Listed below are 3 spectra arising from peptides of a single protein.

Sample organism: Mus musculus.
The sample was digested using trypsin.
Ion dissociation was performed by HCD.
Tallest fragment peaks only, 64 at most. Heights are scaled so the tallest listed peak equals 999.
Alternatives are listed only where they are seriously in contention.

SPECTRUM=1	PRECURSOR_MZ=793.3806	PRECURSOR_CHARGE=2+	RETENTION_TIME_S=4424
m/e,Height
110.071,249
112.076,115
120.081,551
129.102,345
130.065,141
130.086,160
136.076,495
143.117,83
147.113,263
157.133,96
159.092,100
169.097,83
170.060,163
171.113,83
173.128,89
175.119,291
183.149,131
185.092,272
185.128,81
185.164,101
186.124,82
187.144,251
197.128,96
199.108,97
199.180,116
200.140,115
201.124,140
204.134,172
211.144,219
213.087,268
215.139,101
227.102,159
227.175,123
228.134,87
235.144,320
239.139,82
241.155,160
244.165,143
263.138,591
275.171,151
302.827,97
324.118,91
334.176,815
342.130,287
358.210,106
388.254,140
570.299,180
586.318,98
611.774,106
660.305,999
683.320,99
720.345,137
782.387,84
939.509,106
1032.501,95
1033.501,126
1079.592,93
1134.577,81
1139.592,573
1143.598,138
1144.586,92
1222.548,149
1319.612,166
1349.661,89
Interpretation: DPETGFYM(ox)LQLAGK
Est. probability: 99%
Other candidates: nothing close
Annotated peaks: 147.113: y1; 204.134: y2; 275.171: y3; 388.254: y4; 213.087: b2; 342.130: b3; 129.102: y1-18; 130.086: y1-17; 186.124: y2-18; 1079.592: y10-64; 324.118: b3-18; 185.092: a2; 120.081: imm. F; 136.076: imm. Y

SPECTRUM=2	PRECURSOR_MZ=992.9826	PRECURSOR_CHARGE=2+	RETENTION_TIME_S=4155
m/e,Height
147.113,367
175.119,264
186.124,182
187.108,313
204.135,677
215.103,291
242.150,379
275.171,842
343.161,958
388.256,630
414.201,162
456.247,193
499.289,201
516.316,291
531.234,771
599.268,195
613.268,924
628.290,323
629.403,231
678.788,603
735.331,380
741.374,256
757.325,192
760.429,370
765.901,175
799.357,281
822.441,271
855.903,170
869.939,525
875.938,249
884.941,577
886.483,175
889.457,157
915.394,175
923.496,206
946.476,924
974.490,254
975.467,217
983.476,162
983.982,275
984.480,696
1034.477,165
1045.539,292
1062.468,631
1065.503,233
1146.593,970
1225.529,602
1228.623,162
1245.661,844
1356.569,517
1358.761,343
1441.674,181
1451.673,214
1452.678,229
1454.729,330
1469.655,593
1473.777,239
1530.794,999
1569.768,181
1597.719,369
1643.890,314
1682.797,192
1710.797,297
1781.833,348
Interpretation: C(cam)VRDPETGFYMLQLAGK
Est. probability: 99%
Other candidates: nothing close
Annotated peaks: 147.113: y1; 204.135: y2; 275.171: y3; 388.256: y4; 516.316: y5; 629.403: y6; 760.429: y7; 923.496: y8; 1454.729: y13; 1569.768: y14; 531.234: b4; 628.290: b5; 757.325: b6; 915.394: b8; 1062.468: b9; 1225.529: b10; 613.268: b10(2+); 1356.569: b11; 678.788: b11(2+); 1469.655: b12; 735.331: b12(2+); 1597.719: b13; 799.357: b13(2+); 1710.797: b14; 855.903: b14(2+); 1781.833: b15; 186.124: y2-18; 187.108: y2-17; 499.289: y5-17; 1034.477: a9; 1682.797: a14; 983.982: parent-18(2+); 984.480: parent-17(2+); 242.150: LQ internal

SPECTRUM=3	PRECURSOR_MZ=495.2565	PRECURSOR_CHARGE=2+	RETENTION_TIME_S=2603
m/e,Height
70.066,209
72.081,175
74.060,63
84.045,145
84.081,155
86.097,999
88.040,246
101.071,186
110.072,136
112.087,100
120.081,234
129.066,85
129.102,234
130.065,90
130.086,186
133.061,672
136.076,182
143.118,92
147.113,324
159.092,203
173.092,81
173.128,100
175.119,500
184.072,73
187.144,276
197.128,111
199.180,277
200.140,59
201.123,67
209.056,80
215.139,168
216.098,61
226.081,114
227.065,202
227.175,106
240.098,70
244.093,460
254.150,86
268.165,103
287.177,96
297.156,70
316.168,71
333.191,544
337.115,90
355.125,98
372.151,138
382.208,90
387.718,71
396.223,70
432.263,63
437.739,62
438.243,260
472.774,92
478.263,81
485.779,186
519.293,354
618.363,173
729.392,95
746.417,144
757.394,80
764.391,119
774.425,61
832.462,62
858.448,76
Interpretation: DQQVSVWK
Est. probability: 99%
Other candidates: nothing close
Annotated peaks: 147.113: y1; 333.191: y2; 432.263: y3; 519.293: y4; 618.363: y5; 746.417: y6; 437.739: y7(2+); 244.093: b2; 372.151: b3; 129.102: y1-18; 130.086: y1-17; 316.168: y2-17; 729.392: y6-17; 226.081: b2-18; 227.065: b2-17; 355.125: b3-17; 88.040: a1; 216.098: a2; 72.081: imm. V; 84.045: imm. Q-17; 84.081: imm. K-17; 101.071: imm. Q; 159.092: imm. W

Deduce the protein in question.
Epiplakin (Eppk1, Q8R0W0).